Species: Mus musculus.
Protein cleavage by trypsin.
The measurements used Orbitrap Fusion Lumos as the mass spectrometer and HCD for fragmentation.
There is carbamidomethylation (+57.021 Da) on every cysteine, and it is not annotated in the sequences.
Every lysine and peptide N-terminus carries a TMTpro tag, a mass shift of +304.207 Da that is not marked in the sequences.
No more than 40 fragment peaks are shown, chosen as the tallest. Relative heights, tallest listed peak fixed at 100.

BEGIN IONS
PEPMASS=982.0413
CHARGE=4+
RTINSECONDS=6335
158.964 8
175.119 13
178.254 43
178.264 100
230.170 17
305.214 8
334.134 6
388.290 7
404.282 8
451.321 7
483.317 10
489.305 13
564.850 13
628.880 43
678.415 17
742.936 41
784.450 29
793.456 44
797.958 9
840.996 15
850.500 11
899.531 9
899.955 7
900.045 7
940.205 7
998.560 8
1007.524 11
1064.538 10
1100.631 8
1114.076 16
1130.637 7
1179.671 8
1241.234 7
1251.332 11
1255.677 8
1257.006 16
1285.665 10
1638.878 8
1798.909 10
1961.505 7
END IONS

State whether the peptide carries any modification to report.
The answer is no.

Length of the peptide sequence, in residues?
Its length is 25 residues.

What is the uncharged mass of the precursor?
By the relation M = (m/z − 1.00728) × 4, M is 3924.136 Da.

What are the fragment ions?
| m/z | ion |
|---|---|
| 175.119 | y1 +R |
| 489.305 | y5^2 |
| 1179.671 | y7 +SD |
| 1638.878 | y11 |
| 1798.909 | y12 +C |
| 899.955 | y12^2 |
| 1064.538 | y15^2 +DTL |
| 1114.076 | y16^2 +V |
| 1285.665 | y19^2 +ETI |
| 404.282 | b1 +V |
| 483.317 | b3^2 +KE |
| 564.850 | b4^2 +Y |
| 628.880 | b5^2 +Q |
| 678.415 | b6^2 +V |
| 742.936 | b7^2 +E |
| 793.456 | b8^2 +T |
| 899.531 | b10^2 +IV |
| 784.450 | b8-H2O^2 |
| 840.996 | b9-H2O^2 |
| 998.560 | b12-H2O^2 |
| 305.214 | intact tag |

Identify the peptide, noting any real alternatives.
VKEYQVETIVDTLCTNMLSDKEQLR
Match confidence: secure, 99%